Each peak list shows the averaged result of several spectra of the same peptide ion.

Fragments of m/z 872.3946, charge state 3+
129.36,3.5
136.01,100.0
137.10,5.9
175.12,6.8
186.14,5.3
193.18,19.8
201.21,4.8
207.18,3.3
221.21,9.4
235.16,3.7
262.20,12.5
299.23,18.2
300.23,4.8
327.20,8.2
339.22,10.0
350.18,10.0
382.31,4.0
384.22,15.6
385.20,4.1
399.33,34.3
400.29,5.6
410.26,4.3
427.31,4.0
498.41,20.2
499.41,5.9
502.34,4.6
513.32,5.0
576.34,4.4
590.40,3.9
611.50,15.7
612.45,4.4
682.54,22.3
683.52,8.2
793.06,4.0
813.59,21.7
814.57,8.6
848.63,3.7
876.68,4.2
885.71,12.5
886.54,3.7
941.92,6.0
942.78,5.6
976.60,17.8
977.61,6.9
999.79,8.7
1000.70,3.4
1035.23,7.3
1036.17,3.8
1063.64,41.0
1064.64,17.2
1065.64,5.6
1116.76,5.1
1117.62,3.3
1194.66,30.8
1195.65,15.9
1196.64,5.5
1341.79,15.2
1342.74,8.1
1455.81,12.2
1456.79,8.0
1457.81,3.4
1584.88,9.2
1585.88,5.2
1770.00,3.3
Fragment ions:
* 175.12 = y1
* 262.20 = y2
* 399.33 = y3
* 498.41 = y4
* 611.50 = y5
* 682.54 = y6
* 813.59 = y7
* 976.60 = y8
* 1063.64 = y9
* 1194.66 = y10
* 1341.79 = y11
* 1455.81 = y12
* 1584.88 = y13
* 793.06 = y13 2+
* 1770.00 = y15
* 885.71 = y15 2+
* 941.92 = y16 2+
* 999.79 = y17 2+
* 1035.23 = y18 2+
* 1116.76 = y19 2+
* 221.21 = b2
* 384.22 = b3
* 382.31 = y3-NH3
* 876.68 = y15-H2O 2+
* 193.18 = a2
* 590.40 = a5
* 136.01 = imm. Y
* 385.20 = b3 iso1
* 400.29 = y3 iso1
* 499.41 = y4 iso1
* 612.45 = y5 iso1
* 683.52 = y6 iso1
* 814.57 = y7 iso1
* 977.61 = y8 iso1
* 1064.64 = y9 iso1
* 1195.65 = y10 iso1
* 1342.74 = y11 iso1
* 1456.79 = y12 iso1
* 1585.88 = y13 iso1
Putative IDs:
#1 GYYYADLGQENFMSYMALVHSR (almost certain)
Elemental formula: C118H167N29O35S2
Explained intensity: 80%

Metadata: The sample under study is from Zea mays. These are HCD spectra. Expect fragment mass errors of up to 0.5 m/z.